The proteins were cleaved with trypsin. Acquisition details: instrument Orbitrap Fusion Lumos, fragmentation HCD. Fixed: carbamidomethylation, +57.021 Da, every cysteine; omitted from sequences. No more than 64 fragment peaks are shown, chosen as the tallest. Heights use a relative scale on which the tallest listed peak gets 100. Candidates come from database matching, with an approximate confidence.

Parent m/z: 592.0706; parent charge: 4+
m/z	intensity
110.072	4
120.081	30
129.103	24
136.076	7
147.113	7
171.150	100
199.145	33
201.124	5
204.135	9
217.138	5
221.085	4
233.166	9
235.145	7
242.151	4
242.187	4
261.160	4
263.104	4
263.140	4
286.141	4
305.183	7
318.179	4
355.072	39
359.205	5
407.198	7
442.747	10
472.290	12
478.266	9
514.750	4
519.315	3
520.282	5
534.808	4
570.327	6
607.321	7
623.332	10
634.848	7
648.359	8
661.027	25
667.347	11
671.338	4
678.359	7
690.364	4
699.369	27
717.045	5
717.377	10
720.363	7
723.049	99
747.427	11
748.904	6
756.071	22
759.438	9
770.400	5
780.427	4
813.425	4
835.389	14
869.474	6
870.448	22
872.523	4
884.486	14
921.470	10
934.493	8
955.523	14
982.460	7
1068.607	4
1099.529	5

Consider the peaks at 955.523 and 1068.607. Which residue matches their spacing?
The residue matching the gap of 113.084 is leucine or isoleucine (L/I), residue mass 113.084.

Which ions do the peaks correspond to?
147.113	y1 +K
204.135	y2 +G
305.183	y3 +T
519.315	y5 +TL
648.359	y6 +E
747.427	y7 +V
884.486	y8 +H
442.747	y8²⁺
955.523	y9 +A
478.266	y9²⁺
1068.607	y10 +I
534.808	y10²⁺
570.327	y11²⁺ +A
634.848	y12²⁺ +E
699.369	y13²⁺ +E
748.904	y14²⁺ +V
813.425	y15²⁺ +E
870.448	y16²⁺ +N
934.493	y17²⁺ +K
623.332	y17³⁺
661.027	y18³⁺ +I
723.049	y20³⁺ +AD
756.071	y21³⁺ +V
199.145	b2 +VV
869.474	b8
129.103	y1-H2O
201.124	y4-NH3²⁺
690.364	y13-H2O²⁺
171.150	a2
242.187	a3
286.141	internal VAD
110.072	H immonium

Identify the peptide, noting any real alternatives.
VVADIKNEVEEAIAHVETLTGK
Chance of being right: 0.99